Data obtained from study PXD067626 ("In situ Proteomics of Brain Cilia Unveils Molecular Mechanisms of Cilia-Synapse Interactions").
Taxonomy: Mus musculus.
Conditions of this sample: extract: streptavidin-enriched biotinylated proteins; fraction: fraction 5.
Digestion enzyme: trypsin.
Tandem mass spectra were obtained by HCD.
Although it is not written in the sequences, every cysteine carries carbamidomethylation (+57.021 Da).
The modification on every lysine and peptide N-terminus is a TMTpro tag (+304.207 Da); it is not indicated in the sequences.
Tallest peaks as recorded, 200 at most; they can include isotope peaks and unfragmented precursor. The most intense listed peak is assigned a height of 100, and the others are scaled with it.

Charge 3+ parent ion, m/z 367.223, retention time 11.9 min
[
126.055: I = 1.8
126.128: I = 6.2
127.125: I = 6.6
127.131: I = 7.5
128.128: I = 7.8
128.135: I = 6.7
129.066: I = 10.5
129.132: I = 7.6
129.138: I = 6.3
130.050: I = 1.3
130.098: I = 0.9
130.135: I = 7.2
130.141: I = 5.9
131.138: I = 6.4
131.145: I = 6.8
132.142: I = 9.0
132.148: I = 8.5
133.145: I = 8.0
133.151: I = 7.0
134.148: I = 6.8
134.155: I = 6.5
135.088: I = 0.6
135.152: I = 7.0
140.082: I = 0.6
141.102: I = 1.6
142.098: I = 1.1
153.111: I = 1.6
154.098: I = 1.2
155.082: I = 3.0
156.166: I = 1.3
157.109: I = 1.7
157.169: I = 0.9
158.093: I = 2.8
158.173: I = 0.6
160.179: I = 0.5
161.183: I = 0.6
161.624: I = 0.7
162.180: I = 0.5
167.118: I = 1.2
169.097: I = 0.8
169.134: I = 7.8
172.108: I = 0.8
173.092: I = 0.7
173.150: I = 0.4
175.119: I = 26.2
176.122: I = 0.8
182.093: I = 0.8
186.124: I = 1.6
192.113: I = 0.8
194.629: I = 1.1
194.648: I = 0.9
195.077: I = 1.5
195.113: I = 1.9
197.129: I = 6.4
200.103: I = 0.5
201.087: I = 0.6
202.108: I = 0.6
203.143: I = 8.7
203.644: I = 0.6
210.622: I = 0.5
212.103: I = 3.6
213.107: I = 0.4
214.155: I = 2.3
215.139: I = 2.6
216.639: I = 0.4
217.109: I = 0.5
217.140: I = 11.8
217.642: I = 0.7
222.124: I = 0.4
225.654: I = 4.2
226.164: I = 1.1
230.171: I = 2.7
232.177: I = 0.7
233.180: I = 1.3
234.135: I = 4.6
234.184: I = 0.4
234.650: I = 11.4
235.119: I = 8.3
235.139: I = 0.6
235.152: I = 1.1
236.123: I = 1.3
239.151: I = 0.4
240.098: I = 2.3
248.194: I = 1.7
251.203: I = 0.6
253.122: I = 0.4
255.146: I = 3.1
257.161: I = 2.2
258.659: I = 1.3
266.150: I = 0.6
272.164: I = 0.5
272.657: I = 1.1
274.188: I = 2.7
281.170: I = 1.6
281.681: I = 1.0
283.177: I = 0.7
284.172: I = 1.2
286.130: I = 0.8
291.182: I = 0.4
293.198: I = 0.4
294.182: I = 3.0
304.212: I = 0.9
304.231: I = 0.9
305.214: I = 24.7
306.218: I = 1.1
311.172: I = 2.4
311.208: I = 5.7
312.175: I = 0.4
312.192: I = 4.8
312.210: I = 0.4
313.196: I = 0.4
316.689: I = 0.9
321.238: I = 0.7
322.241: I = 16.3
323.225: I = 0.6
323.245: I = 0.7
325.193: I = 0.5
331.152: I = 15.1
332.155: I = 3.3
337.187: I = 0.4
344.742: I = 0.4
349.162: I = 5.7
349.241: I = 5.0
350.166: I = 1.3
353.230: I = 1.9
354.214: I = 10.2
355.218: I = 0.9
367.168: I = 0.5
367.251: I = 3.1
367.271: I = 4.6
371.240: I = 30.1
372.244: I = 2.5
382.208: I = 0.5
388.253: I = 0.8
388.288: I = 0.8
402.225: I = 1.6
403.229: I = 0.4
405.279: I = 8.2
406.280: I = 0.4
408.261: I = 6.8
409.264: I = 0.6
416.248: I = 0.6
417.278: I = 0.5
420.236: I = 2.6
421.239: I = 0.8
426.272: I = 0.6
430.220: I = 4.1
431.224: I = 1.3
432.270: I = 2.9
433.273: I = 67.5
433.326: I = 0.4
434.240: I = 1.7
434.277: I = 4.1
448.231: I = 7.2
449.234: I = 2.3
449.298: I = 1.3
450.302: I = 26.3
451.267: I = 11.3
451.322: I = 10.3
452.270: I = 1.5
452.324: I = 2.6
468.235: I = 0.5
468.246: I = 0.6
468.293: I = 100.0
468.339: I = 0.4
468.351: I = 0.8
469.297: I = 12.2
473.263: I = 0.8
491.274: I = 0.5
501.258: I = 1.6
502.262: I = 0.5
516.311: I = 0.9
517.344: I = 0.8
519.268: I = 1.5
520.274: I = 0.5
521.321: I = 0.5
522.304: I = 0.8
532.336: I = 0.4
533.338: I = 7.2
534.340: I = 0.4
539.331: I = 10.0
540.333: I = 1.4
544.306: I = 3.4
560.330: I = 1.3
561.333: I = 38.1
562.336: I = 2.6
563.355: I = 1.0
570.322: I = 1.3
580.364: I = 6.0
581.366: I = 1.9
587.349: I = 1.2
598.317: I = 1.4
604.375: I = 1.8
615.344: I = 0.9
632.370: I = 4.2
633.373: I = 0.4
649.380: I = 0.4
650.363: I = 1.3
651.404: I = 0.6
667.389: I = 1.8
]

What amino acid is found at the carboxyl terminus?
Arginine, i.e. R.

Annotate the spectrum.
tag reporter: 126.128
tag reporter: 127.125
tag reporter: 127.131
tag reporter: 128.128
tag reporter: 128.135
tag reporter: 129.132
tag reporter: 129.138
tag reporter: 130.135
tag reporter: 130.141
tag reporter: 131.138
tag reporter: 131.145
tag reporter: 132.142
tag reporter: 132.148
tag reporter: 133.145
tag reporter: 133.151
tag reporter: 134.148
tag reporter: 134.155
tag reporter: 135.152
internal AP-CO: 141.102
y1-H2O: 157.109
y1-NH3: 158.093
internal PP-CO: 167.118
internal AP: 169.097
internal PV-CO: 169.134
internal QA-CO: 172.108
y1: 175.119
y1 M+1: 176.122
y3++: 186.124
internal PP: 195.113
internal PV: 197.129
internal QA: 200.103
y4++: 234.650
y4++ M+1: 235.152
y2-NH3: 257.161
internal APP: 266.150
y2: 274.188
internal PPV: 294.182
intact tag: 305.214
intact tag M+1: 306.218
y3-H2O: 353.230
y3-NH3: 354.214
y3-NH3 M+1: 355.218
y3: 371.240
y3 M+1: 372.244
a1: 405.279
a1 M+1: 406.280
b1: 433.273
b1 M+1: 434.277
y4-NH3: 451.267
y4-NH3 M+1: 452.270
y4: 468.293
y4 M+1: 469.297
y5-NH3: 522.304
a2: 533.338
a2 M+1: 534.340
y5: 539.331
y5 M+1: 540.333
b2-NH3: 544.306
b2: 561.333
b2 M+1: 562.336
a3: 604.375
b3-NH3: 615.344
b3: 632.370
b3 M+1: 633.373
y6-NH3: 650.363
y6: 667.389

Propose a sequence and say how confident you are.
QQAPPVR
Confidence in the match: 99%
Next best: n/a

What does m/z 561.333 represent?
That peak, m/z 561.333, is b2: the first 2 residues (QQ), charge 1+.

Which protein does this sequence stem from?
Dihydropyrimidinase-related protein 2 (Dpysl2, O08553), residues 526 to 532.